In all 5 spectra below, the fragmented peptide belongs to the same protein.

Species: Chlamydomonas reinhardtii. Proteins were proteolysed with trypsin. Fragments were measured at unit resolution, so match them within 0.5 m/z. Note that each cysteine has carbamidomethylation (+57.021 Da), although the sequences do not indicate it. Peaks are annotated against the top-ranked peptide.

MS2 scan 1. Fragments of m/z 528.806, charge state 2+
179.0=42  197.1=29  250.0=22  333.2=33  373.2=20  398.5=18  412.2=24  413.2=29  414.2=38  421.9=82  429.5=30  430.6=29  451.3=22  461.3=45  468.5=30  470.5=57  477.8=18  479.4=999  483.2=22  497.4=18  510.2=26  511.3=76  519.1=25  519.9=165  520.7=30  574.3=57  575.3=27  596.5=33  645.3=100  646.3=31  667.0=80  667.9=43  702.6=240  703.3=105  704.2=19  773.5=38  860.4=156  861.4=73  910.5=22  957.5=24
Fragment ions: b2 = 197.1, y3 = 333.2, b4 = 412.2, y8-H2O++ = 421.9, y4 = 461.3, y9++ = 479.4, b5 = 483.2, prec-H2O++ = 519.9, y5 = 574.3, y5 13C = 575.3, y6 = 645.3, y6 13C = 646.3, y7 = 773.5, y8 = 860.4, y8 13C = 861.4, b9 = 910.5, y9 = 957.5
Plausible peptides:
1. VPSQAIQSVK [very strong, 99%]

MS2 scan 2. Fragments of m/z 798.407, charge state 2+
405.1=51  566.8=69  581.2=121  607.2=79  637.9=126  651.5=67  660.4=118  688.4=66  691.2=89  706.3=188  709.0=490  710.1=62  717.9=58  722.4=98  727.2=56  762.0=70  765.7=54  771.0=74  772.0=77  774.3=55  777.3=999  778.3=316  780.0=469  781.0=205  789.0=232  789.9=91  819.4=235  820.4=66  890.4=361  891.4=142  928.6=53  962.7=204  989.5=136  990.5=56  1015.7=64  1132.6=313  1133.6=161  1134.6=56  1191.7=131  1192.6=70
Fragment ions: b3 = 405.1, y4 = 581.2, b5 = 607.2, y11-H2O++ = 651.5, y11++ = 660.4, b6-H2O = 688.4, b6 = 706.3, y6 = 777.3, y6 13C = 778.3, b7 = 819.4, b7 13C = 820.4, y7 = 890.4, y7 13C = 891.4, y8 = 989.5, y8 13C = 990.5, b9 = 1015.7, y10 = 1191.7, y10 13C = 1192.6
Plausible peptides:
1. LYQSDVLPVYNER [very strong, 99%]

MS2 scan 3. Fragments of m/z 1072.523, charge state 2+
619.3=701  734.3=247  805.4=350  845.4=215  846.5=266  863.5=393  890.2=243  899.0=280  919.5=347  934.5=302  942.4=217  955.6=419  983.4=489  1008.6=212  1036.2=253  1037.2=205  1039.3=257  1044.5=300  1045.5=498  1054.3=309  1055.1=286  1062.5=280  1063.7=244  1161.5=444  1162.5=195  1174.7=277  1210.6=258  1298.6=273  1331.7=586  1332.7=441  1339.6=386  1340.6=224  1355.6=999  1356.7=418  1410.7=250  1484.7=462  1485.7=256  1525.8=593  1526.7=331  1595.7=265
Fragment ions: y5 = 619.3, y6 = 734.3, y7 = 805.4, b8 = 846.5, y15++ = 863.5, y16++ = 899.0, y8 = 934.5, y17++ = 955.6, b9 = 983.4, y9 = 1062.5, y10 = 1161.5, y10 13C = 1162.5, b11 = 1210.6, y11 = 1298.6, b12 = 1339.6, b12 13C = 1340.6, y12 = 1355.6, y12 13C = 1356.7, b13 = 1410.7, y13 = 1484.7, y13 13C = 1485.7, b14 = 1525.8, b14 13C = 1526.7, y14-NH3 = 1595.7
Plausible peptides:
1. AYLALQEGHVQEADTQTNR [very strong, 99%]

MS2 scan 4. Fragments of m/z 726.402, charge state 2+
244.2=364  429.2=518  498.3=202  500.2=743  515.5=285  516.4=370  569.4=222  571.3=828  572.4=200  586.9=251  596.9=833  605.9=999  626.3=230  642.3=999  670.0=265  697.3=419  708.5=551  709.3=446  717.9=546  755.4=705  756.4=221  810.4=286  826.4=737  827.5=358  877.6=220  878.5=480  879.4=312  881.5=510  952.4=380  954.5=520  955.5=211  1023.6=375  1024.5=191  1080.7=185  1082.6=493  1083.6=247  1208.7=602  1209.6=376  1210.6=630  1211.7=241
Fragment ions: y2 = 244.2, y4 = 429.2, b4 = 498.3, y5 = 500.2, y6 = 571.3, y6 13C = 572.4, y12++ = 605.9, b5 = 626.3, y7 = 642.3, y13++ = 670.0, b6 = 697.3, y8 = 755.4, y8 13C = 756.4, b7 = 810.4, y9 = 826.4, y9 13C = 827.5, b8 = 881.5, b9 = 952.4, y10 = 954.5, y10 13C = 955.5, b10 = 1023.6, b10 13C = 1024.5, b11 = 1080.7, y11 = 1082.6, y11 13C = 1083.6, b12 = 1208.7, b12 13C = 1209.6, y12 = 1210.6, y12 13C = 1211.7
Plausible peptides:
1. LQQQQALAAAGQPK [very strong, 99%]

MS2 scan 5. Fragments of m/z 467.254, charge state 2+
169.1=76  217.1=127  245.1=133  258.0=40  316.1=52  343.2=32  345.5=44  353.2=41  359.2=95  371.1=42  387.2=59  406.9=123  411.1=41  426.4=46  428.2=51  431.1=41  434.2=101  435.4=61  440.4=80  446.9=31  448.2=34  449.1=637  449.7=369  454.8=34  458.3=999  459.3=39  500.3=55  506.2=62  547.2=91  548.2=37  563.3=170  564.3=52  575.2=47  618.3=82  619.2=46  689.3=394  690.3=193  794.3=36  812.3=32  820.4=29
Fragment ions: a2 = 217.1, b2 = 245.1, b3 = 316.1, a4 = 359.2, b4 = 387.2, y3 = 434.2, prec-H2O++ = 458.3, b5 = 500.3, y4 = 547.2, y4 13C = 548.2, y5 = 618.3, y6 = 689.3, y6 13C = 690.3, y7 = 820.4
Plausible peptides:
1. IMAAIMQR [very strong, 99%]

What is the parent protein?
Non-specific serine/threonine protein kinase (CHLRE_02g088750v5, A0A2K3E138).